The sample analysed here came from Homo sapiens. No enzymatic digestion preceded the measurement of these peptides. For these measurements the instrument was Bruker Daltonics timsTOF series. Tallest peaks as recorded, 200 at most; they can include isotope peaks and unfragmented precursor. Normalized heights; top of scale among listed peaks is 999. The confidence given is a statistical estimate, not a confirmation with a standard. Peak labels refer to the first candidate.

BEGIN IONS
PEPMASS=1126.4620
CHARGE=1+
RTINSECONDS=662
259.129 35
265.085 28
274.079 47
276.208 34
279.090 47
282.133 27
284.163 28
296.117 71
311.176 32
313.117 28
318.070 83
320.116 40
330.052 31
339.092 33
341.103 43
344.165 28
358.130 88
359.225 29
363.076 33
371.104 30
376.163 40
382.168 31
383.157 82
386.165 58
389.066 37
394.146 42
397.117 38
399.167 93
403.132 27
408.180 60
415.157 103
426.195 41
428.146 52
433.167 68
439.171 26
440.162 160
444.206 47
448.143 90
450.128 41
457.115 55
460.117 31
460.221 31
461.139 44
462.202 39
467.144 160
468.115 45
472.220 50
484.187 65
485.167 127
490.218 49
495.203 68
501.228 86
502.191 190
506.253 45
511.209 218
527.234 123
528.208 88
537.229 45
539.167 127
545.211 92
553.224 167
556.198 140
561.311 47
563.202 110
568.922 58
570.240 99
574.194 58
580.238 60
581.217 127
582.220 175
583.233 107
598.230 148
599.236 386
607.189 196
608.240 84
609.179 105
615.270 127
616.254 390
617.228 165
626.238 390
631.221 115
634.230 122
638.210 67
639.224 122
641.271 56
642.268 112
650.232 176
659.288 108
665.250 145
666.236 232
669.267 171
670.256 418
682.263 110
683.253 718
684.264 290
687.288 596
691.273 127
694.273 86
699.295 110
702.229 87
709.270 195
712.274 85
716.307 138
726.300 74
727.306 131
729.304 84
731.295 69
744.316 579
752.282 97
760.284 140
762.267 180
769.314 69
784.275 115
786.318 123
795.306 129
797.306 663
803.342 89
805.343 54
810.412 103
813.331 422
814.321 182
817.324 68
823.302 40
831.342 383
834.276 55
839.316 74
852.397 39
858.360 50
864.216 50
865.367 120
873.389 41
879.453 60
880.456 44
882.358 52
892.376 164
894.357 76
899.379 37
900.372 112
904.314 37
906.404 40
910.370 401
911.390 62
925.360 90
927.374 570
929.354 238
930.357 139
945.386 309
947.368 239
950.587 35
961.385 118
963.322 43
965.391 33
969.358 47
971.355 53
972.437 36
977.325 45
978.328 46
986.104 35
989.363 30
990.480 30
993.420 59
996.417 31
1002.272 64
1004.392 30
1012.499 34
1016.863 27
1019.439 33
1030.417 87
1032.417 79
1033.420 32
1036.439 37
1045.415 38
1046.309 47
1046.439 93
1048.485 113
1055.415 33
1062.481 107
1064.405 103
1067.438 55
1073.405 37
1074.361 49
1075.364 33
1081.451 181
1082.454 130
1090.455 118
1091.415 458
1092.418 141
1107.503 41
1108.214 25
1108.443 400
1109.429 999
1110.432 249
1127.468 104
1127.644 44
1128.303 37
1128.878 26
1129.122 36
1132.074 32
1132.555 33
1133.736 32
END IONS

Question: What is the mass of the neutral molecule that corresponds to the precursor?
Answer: 1125.455 Da; that is (m/z − 1.00728) times 1.

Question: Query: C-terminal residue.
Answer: Tyrosine, symbol Y.

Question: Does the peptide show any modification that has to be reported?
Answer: The answer is no.

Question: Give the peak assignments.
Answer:
y(2) 296.117
y(3) 383.157
y(4) 440.162
y(5) 511.209
y(6) 626.238
y(7) 683.253
y(8) 797.306
y(9) 910.370
b(4) 444.206
b(5) 501.228
b(6) 616.254
b(7) 687.288
b(8) 744.316
b(9) 831.342
b(10) 945.386
y(6)-H2O 608.240
y(7)-H2O 665.250
y(7)-NH3 666.236
y(9)-H2O 892.376
b(5)-NH3 484.187
b(6)-H2O 598.230
b(6)-NH3 599.236
b(7)-H2O 669.267
b(7)-NH3 670.256
b(8)-H2O 726.300
b(8)-NH3 727.306
b(9)-H2O 813.331
b(9)-NH3 814.321
b(10)-H2O 927.374
a(7) 659.288
a(8) 716.307
a(9) 803.342
prec-H2O 1108.443
prec-NH3 1109.429
int. NGDA 358.130
y(7) isotope 684.264
prec-NH3 isotope 1110.432

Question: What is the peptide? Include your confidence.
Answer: {"SEINGDAGSNY": 0.99}

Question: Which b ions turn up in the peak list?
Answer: b4, b5, b6, b7, b8, b9 and b10.

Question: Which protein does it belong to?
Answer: Receptor-type tyrosine-protein phosphatase C (PTPRC, P08575), residues 697 to 707.

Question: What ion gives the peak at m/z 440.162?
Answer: Assignment for m/z 440.162: y(4), i.e. the last 4 residues (GSNY), charge 1+.